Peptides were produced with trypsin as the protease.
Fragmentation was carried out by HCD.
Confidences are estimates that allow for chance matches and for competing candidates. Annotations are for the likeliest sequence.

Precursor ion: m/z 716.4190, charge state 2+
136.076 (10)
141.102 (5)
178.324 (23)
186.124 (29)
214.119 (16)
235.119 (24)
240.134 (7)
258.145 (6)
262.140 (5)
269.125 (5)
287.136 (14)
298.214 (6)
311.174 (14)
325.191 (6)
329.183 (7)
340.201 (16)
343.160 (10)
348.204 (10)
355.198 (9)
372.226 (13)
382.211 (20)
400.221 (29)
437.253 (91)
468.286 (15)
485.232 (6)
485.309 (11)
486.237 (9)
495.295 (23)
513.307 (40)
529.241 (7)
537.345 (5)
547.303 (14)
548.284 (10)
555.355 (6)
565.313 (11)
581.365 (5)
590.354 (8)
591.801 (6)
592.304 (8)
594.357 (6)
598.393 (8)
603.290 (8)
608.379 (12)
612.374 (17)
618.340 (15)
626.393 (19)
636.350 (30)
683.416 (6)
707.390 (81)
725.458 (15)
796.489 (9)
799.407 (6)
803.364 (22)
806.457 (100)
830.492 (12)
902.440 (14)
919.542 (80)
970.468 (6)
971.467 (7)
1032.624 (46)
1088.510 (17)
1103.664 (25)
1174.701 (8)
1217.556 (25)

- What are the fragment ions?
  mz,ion
340.201,y3 +HLA
437.253,y4 +P
565.313,y5 +Q
636.350,y6 +A
707.390,y7 +A
806.457,y8 +V
919.542,y9 +L
1032.624,y10 +L
1103.664,y11 +A
1174.701,y12 +A
258.145,b3 +LGS
329.183,b4 +A
400.221,b5 +A
513.307,b6 +L
626.393,b7 +L
725.458,b8 +V
548.284,y5-NH3
240.134,b3-H2O
311.174,b4-H2O
382.211,b5-H2O
495.295,b6-H2O
608.379,b7-H2O
372.226,a5
485.309,a6
598.393,a7
235.119,int PH
287.136,int GSAA
298.214,int ALL
348.204,int PHL

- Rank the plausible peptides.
  LGSAALLVAAQPHLA 99%
Probably co-isolated: NVEWVAEC(+125.05)IDK/2 at m/z 715.83, with b2 214.119, y2 262.140, b4 529.241, y6 803.364, y7 902.440, y8 1088.510, y9 1217.556